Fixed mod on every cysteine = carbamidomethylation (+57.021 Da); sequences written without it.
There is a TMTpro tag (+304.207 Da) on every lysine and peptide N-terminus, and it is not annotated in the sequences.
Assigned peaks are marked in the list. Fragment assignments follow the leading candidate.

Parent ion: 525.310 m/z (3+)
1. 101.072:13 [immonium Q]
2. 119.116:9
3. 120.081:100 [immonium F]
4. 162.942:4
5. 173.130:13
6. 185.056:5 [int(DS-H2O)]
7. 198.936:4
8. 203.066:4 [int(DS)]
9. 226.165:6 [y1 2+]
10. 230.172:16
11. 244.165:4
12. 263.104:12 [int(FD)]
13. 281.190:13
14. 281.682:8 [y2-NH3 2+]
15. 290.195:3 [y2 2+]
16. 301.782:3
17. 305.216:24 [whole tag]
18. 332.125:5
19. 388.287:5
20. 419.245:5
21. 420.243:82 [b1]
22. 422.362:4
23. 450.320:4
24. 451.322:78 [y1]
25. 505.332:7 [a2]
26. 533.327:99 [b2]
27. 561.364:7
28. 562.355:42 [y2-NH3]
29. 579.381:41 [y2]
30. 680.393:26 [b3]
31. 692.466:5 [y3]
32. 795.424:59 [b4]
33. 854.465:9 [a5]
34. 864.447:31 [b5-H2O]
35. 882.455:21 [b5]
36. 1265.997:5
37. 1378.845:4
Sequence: DIFDSLQK
Estimated probability: 0.99
Calculated monoisotopic mass: 1572.9009 Da | Bonds covered: 7 of 7 | Protein: Exopolyphosphatase PRUNE1 (Prune1, Q8BIW1) | Position in protein: 213-220 | Organism: Mus musculus | Measured neutral mass: 1572.908 Da | Order not fixed by the main ion series: none

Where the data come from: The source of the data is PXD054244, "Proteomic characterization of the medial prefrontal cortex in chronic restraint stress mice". Taxonomy: Mus musculus. The proteins were cleaved with trypsin. Data were collected on Orbitrap Fusion Lumos.